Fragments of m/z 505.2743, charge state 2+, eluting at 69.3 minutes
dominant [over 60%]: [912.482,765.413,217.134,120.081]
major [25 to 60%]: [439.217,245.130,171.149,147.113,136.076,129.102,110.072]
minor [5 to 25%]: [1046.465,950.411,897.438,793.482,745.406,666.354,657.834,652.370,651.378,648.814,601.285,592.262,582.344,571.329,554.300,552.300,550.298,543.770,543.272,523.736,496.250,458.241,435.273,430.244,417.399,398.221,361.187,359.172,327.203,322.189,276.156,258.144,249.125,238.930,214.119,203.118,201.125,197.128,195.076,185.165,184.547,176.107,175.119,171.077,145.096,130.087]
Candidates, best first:
1. PFNVLYEK (99%)
PTMs: none | Error: +6.0 ppm | Intensity explained: 63% | Cleavages seen: 7 of 7 | Species: Mus musculus | Measured neutral mass: 1008.534 Da | Residues whose order the peaks leave open: none
Fragment matches: Imm-F 120.081; y1-18 129.102; y1-17 130.087; Imm-Y 136.076; y1 147.113; int NV 214.119; a2 217.134; b2 245.130; y2-18 258.144; y2 276.156; int NVL 327.203; b3 359.172; int FNV 361.187; a4 430.244; y3 439.217; b4 458.241; y4 552.300; b5-17 554.300; b5 571.329; y5 651.378; y6 765.413; y7 912.482

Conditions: Organism(s): Mus musculus. Recorded for this sample: material: primary myoblasts; genotype: floxed control (Tnf flox); time: 2 days differentiation; extract: cytoplasmic protein fraction. Peptides were generated by digestion with trypsin. Spectra were acquired by HCD fragmentation; the instrument was Orbitrap Exploris 480.